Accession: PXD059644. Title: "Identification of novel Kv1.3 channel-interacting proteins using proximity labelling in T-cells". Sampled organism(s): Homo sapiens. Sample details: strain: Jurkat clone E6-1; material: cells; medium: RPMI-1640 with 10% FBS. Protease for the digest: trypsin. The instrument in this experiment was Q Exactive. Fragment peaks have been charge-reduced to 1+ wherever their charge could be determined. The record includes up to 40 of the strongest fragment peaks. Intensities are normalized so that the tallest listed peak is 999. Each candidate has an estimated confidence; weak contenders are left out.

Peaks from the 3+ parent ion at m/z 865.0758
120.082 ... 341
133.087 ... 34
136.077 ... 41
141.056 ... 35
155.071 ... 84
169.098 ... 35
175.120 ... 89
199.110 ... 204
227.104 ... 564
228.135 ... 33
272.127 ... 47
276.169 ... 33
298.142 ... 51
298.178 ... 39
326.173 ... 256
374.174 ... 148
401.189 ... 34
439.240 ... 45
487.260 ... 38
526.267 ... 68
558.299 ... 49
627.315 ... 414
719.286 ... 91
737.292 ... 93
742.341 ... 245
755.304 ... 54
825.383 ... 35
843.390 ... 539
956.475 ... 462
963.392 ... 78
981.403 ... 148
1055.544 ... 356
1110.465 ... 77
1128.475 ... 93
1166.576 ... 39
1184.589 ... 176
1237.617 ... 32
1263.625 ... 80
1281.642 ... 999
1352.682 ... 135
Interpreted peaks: imm(F) (120.082) | imm(Y) (136.077) | internal AP (169.098) | y1 (175.120) | internal TP (199.110) | internal PE (227.104) | b3-H2O (272.127) | y2 (276.169) | internal APE (298.142) | internal PEV (326.173) | internal PEF (374.174) | internal PEFL (487.260) | y4 (526.267) | internal PEFLA (558.299) | y5 (627.315) | b7-H2O (737.292) | y6 (742.341) | b7 (755.304) | y7-H2O (825.383) | y7 (843.390) | y8 (956.475) | b9-H2O (963.392) | b9 (981.403) | y9 (1055.544) | b10-H2O (1110.465) | b10 (1128.475) | y10-H2O (1166.576) | y10 (1184.589) | y11-H2O (1263.625) | y11 (1281.642) | y12 (1352.682)
Interpretation: TSTFC[Carbamidomethyl]GTPEFLAPEVLTDTSYTR, near certain, 99%
Formula: C114H173N27O40S | Calculated monoisotopic mass: 2592.2054 Da | Mass error: +0.1 ppm | Intensity explained: 93% | Bonds covered: 14 of 22 | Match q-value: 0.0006 | Neutral mass: 2592.206 Da | Order taken from the database: T1-T7, P8-E9, S20-Y21